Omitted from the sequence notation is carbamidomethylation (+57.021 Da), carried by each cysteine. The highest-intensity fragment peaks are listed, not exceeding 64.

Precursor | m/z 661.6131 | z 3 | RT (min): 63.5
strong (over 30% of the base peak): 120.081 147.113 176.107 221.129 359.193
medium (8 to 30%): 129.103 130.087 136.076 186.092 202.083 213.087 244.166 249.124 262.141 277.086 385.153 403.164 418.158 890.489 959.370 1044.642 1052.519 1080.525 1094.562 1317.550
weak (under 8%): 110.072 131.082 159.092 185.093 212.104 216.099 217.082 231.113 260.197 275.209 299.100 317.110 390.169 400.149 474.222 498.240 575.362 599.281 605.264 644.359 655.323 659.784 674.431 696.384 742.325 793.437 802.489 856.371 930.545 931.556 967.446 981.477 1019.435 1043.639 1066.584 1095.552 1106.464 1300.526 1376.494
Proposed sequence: FTNSN[+0.9840]TPNSYNHMDPDK
Confidence: weak
Not ruled out: FTN[+0.9840]SNTPNSYNHMDPDK (weak); FTNSNTPN[+0.9840]SYNHMDPDK (very weak)
Same sequence; the site is what is uncertain.
Species: Homo sapiens
Observed mass: 1981.817 Da
Explained peaks, taking the likeliest candidate: H immonium at 110.072; F immonium at 120.081; y1-H2O at 129.103; y1-NH3 at 130.087; Y immonium at 136.076; y1 at 147.113; internal DP-CO at 185.093; internal NS at 202.083; internal PN at 212.104; internal DP at 213.087; internal TN at 216.099; internal N[+0.9840]T at 217.082; a2 at 221.129; b2-H2O at 231.113; b2 at 249.124; y2 at 262.141; internal NSN[+0.9840]-H2O at 299.100; internal NSN[+0.9840] at 317.110; y3 at 359.193; internal TNSN[+0.9840] at 418.158; y4 at 474.222; y5 at 605.264; y6 at 742.325; y7 at 856.371; y8 at 1019.435; y9 at 1106.464; y11-NH3 at 1300.526; y11 at 1317.550

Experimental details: The sample under study is from Homo sapiens. Recorded for this sample: strain: HEK293T; material: cells; method: Q Exactive, data-dependent MS/MS. Peptides were produced with trypsin as the protease. Spectra were acquired by HCD fragmentation.